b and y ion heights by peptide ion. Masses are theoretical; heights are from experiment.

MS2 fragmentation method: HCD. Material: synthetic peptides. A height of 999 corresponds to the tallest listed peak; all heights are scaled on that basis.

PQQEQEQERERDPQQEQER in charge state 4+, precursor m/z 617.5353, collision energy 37
175.119	234	y(1)
226.119	412	b(2)
304.162	23	y(2)
354.177	86	b(3)
432.220	98	y(3)
457.720	59	y(7)(2+)
480.227	9	b(11)(3+)
483.220	59	b(4)
490.906	47	y(11)(3+)
515.233	12	y(8)(2+)
518.569	77	b(12)(3+)
533.921	9	y(12)(3+)
561.263	86	y(4)
576.607	129	y(13)(3+)
577.265	55	b(9)(2+)
593.284	74	y(9)(2+)
611.278	27	b(5)
619.621	71	y(14)(3+)
657.805	53	y(10)(2+)
662.307	229	y(15)(3+)
689.321	105	y(5)
705.321	324	y(16)(3+)
721.993	13	b(17)(3+)
735.856	47	y(11)(2+)
740.321	27	b(6)
748.008	999	y(17)(3+)
765.007	17	b(18)(3+)
777.351	30	b(12)(2+)
790.694	815	y(18)(3+)
817.380	23	y(6)
864.406	15	y(13)(2+)
914.433	730	y(7)
1029.460	34	y(8)

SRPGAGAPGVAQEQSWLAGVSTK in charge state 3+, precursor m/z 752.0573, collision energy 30
147.113	130	y(1)
244.140	181	b(2)
248.160	116	y(2)
299.159	53	b(7)(2+)
335.193	761	y(3)
347.685	62	b(8)(2+)
376.196	193	b(9)(2+)
398.215	19	b(4)
425.730	350	b(10)(2+)
431.245	17	y(8)(2+)
434.261	120	y(4)
461.249	320	b(11)(2+)
469.252	41	b(5)
491.282	628	y(5)
525.278	224	b(12)(2+)
526.273	88	b(6)
538.790	30	y(10)(2+)
562.320	812	y(6)
589.799	244	b(13)(2+)
597.310	999	b(7)
653.829	100	b(14)(2+)
667.341	22	y(12)(2+)
675.404	588	y(7)
694.363	26	b(8)
697.345	190	b(15)(2+)
751.385	610	b(9)
752.394	723	y(14)(2+)
790.384	81	b(16)(2+)
829.431	116	y(16)(2+)
846.926	51	b(17)(2+)
850.453	810	b(10)
861.483	450	y(8)
882.445	37	b(18)(2+)
910.956	50	b(19)(2+)
921.490	614	b(11)
948.515	703	y(9)
960.490	24	b(20)(2+)
1049.549	218	b(12)
1076.573	374	y(10)
1178.591	169	b(13)
1205.616	346	y(11)
1306.650	46	b(14)
1333.675	97	y(12)
1393.682	36	b(15)
1404.712	91	y(13)

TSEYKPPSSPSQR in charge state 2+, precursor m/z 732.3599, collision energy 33
175.119	21	y(1)
189.087	44	b(2)
318.130	220	b(3)
428.220	160	y(8)(2+)
481.193	63	b(4)
487.262	19	y(4)
492.267	48	y(9)(2+)
574.294	18	y(5)
661.326	20	y(6)
706.341	25	b(6)
758.379	120	y(7)
855.432	999	y(8)
983.527	42	y(9)

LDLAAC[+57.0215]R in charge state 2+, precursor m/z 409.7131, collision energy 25
175.119	34	y(1)
229.118	999	b(2)
295.658	126	y(5)(2+)
335.150	51	y(2)
342.202	105	b(3)
406.187	487	y(3)
413.239	9	b(4)
477.224	747	y(4)
590.308	645	y(5)
705.335	616	y(6)

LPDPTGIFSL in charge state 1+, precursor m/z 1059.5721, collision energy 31
211.144	131	b(2)
326.171	285	b(3)
366.202	49	y(3)
423.224	59	b(4)
524.271	209	b(5)
581.293	999	b(6)
694.377	808	b(7)
734.408	779	y(7)
841.445	302	b(8)
928.477	198	b(9)
946.488	359	y(9)

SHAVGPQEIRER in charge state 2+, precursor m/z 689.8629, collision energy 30
175.119	990	y(1)
225.098	967	b(2)
296.135	999	b(3)
395.204	426	b(4)
542.299	97	y(9)(2+)
577.817	381	y(10)(2+)
927.501	144	y(7)
984.522	454	y(8)
1083.591	119	y(9)
1154.628	141	y(10)

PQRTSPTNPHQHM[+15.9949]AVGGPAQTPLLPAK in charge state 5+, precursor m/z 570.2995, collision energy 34
147.113	541	y(1)
218.150	95	y(2)
226.119	53	b(2)
285.653	17	b(5)(2+)
315.203	999	y(3)
319.715	357	y(6)(2+)
334.180	24	b(6)(2+)
370.239	41	y(7)(2+)
382.220	20	b(3)
384.704	36	b(7)(2+)
428.287	219	y(4)
441.725	66	b(8)(2+)
461.229	101	b(12)(3+)
483.267	20	b(4)
510.241	466	b(13)(3+)
533.920	563	b(14)(3+)
541.371	89	y(5)
558.781	41	b(10)(2+)
566.943	91	b(15)(3+)
570.299	372	b(5)
585.950	223	b(16)(3+)
604.957	718	b(17)(3+)
622.810	55	b(11)(2+)
637.308	85	b(18)(3+)
638.424	664	y(6)
660.987	67	b(19)(3+)
691.340	151	b(12)(2+)
703.673	21	b(20)(3+)
737.356	19	b(21)(3+)
739.471	150	y(7)
764.857	71	b(13)(2+)
800.376	117	b(14)(2+)
807.401	20	b(23)(3+)
849.910	94	b(15)(2+)
878.421	75	b(16)(2+)
882.443	108	b(8)
906.932	315	b(17)(2+)
990.977	40	b(19)(2+)
1244.613	23	b(11)

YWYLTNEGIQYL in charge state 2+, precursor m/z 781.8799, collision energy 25
132.102	247	y(1)
295.165	999	y(2)
350.150	513	b(2)
423.224	303	y(3)
513.213	383	b(3)
727.345	172	b(5)
1027.452	354	b(8)
1140.536	165	b(9)
1268.595	438	b(10)